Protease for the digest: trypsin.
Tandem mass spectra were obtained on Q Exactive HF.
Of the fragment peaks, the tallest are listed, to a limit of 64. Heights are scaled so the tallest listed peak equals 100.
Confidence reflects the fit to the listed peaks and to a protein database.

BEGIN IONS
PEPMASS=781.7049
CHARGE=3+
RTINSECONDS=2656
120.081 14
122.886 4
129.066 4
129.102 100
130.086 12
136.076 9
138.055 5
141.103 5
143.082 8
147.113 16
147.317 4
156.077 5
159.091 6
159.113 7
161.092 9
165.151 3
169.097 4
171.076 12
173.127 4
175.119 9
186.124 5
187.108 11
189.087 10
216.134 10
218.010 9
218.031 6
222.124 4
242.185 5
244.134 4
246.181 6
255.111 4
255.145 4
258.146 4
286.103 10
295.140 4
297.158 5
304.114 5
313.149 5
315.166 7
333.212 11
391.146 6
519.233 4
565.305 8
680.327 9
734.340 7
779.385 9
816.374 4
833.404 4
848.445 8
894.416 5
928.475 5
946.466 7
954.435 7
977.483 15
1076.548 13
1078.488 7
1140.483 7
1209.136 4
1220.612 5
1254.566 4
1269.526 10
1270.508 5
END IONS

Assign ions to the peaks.
147.113 [y1 +K] | 246.181 [y2 +V] | 333.212 [y3 +S] | 565.305 [y5 +TM] | 680.327 [y6 +D] | 779.385 [y7 +V] | 894.416 [y8 +D] | 1140.483 [y10 +DM] | 1269.526 [y11 +E] | 189.087 [b2 +ST] | 304.114 [b3 +D] | 391.146 [b4 +S] | 519.233 [b5 +K] | 734.340 [b7 +QS] | 833.404 [b8 +V] | 946.466 [b9 +I] | 129.102 [y1-18] | 130.086 [y1-17] | 171.076 [b2-18] | 286.103 [b3-18] | 816.374 [b8-17] | 928.475 [b9-18] | 161.092 [a2] | 297.158 [int. QSV-18] | 315.166 [int. QSV]

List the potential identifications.
STDSKQSVIKEDMDVDTMSVK, secure, 99%

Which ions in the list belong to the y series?
y1, y2, y3, y5, y6, y7, y8, y10 and y11.